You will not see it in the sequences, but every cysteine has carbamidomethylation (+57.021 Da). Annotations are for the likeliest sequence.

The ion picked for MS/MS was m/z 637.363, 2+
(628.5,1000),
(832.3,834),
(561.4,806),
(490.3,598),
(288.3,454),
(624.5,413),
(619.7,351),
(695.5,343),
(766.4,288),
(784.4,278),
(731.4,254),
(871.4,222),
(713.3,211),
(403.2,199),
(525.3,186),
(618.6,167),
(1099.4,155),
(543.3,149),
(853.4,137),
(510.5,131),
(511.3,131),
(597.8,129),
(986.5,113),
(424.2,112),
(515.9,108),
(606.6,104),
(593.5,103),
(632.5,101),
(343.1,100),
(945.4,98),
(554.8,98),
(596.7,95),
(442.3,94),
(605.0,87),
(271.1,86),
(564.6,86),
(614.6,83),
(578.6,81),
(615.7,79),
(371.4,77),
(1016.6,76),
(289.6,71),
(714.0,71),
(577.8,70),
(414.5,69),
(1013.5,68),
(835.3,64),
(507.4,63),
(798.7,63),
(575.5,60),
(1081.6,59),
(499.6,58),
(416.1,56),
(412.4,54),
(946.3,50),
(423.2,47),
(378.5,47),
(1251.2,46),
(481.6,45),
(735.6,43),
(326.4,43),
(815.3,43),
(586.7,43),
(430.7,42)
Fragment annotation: y_2 (288.3) | y_3 (403.2) | a_5 (414.5) | b_5-H2O (424.2) | b_5 (442.3) | y_4 (490.3) | b_6-H2O (525.3) | b_6 or y_5-H2O (543.3) | y_5 (561.4) | b_7-H2O (624.5) | parent-H2O++ (628.5) | y_6 (632.5) | b_8-H2O (695.5) | b_8 (713.3) | y_7 (731.4) | b_9-H2O (766.4) | b_9 (784.4) | y_8-NH3 (815.3) | y_8 (832.3) | b_10-H2O (853.4) | b_10 (871.4) | y_9 (945.4) | y_9 iso1 (946.3) | b_11 (986.5) | y_10 (1016.6) | b_12-H2O (1081.6) | b_12 (1099.4)
Interpretation: VASAITVAASDIR
Match confidence: very high, 99%
Mods: none
Calculated monoisotopic mass: 1272.7038 Da
Intensity explained: 70%
Backbone bonds with an ion: 10 of 12
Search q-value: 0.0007
Protein match: Peptidase S8/S53 domain-containing protein (M408DRAFT_21628, A0A0C3BH50)
Position in protein: 296-308
Organism: Serendipita vermifera
Measured neutral mass: 1272.711 Da
Residues the ladder does not order: V1-S3

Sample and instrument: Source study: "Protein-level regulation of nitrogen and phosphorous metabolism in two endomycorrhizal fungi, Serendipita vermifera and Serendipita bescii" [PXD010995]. The sample is from Serendipita vermifera MAFF 305830. Proteins were subjected to digestion with trypsin. MS2 resolution: low (0.5 m/z tolerance).